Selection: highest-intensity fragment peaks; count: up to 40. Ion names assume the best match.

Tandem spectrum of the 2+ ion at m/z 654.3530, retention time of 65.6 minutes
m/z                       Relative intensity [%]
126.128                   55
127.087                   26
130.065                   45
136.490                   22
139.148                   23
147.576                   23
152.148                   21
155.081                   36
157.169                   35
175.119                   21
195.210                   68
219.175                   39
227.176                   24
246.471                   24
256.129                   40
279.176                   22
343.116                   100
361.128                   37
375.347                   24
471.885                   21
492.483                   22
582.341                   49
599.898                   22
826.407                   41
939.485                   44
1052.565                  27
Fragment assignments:
| m/z | ion |
|---|---|
| 175.119 | y1 |
| 582.341 | y4 |
| 826.407 | y6 |
| 939.485 | y7 |
| 1052.565 | y8 |
| 155.081 | b2 |
| 256.129 | b3 |
| 127.087 | a2 |
Proposed peptide: GPTLLEDFIFR [confident]
Mods: none; Precursor error: -0.5 ppm; Explained intensity: 31%; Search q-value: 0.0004; Observed mass: 1306.691 Da; Order taken from the database: G1-P2, E6-D7, F8-F10

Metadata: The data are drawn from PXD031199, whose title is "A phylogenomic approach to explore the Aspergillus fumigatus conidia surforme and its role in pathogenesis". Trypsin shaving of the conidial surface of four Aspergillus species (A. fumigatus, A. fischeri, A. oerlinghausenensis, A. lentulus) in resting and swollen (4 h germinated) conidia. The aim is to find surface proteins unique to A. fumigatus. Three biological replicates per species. The sample: material: conidial surface peptides (trypsin shaving); medium: potato dextrose agar. Proteolytic enzyme: trypsin. The data come from Q Exactive HF.